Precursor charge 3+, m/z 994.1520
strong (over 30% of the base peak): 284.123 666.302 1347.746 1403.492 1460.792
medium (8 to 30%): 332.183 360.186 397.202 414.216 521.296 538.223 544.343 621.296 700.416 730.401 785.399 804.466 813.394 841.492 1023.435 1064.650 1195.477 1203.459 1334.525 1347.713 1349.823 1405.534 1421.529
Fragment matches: 521.296 y5, 785.399 a8, 813.394 b8, 1064.650 y10, 1203.459 b11, 1334.525 b12, 1347.746 y13, 1421.529 b13
Candidates, best first:
* HATGEAVFC(cam)DDMSVLPGELFLAVVTSSK (probable)
Modified residues: carbamidomethylation on C9 | Calculated monoisotopic mass: 2979.4358 Da | Matched intensity: 34% | Cleavages seen: 7 of 27 | Source protein: Aldehyde oxidase 3 (Aox3, G3X982) | Position in protein: 592-619 | Order not shown by the fragments: H1-F8, C9-D11, V14-L15, P16-E18, L19-V23, V24-K28

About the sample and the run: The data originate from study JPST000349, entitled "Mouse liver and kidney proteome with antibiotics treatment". In terms of species, the sample is from Mus musculus. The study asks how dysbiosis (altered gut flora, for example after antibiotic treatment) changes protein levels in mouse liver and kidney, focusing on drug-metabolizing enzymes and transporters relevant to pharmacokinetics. Recorded for this sample: material: liver. Protein cleavage by trypsin. The peptides were measured on TripleTOF 5600.